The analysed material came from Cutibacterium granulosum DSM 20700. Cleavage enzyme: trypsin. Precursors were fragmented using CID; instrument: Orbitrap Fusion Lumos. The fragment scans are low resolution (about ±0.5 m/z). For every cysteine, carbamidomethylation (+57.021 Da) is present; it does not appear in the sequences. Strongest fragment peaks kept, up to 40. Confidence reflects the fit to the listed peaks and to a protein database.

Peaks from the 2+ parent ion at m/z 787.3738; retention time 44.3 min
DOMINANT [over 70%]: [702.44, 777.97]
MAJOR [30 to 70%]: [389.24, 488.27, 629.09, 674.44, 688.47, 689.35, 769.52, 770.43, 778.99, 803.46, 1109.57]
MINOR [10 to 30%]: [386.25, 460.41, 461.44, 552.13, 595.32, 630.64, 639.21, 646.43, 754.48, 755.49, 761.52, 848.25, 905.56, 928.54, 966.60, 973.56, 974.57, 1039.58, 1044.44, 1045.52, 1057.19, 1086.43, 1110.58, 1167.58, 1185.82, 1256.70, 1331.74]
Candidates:
1) AVFFGM(+15.99)GSDGTVGANK (99%)
Modifications: oxidation on M6
Formula: C68H104N18O23S
Theoretical neutral mass: 1572.7242 Da
Precursor mass error: +5.6 ppm
Intensity explained: 47%
Cleavages seen: 9 of 15
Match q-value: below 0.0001
Observed mass: 1572.733 Da
Annotation:
| m/z | ion |
|---|---|
| 389.24 | y4 |
| 488.27 | y5 |
| 629.09 | y13^2 |
| 646.43 | y7 |
| 702.44 | y14^2 |
| 761.52 | y8 |
| 777.97 | p-18^2 |
| 848.25 | y9 |
| 905.56 | y10 |
| 928.54 | b9 |
| 1086.43 | b11 |
| 1109.57 | y12 |
| 1110.58 | y12 isotope |
| 1167.58 | b12-18 |
| 1185.82 | b12 |
| 1256.70 | y13 |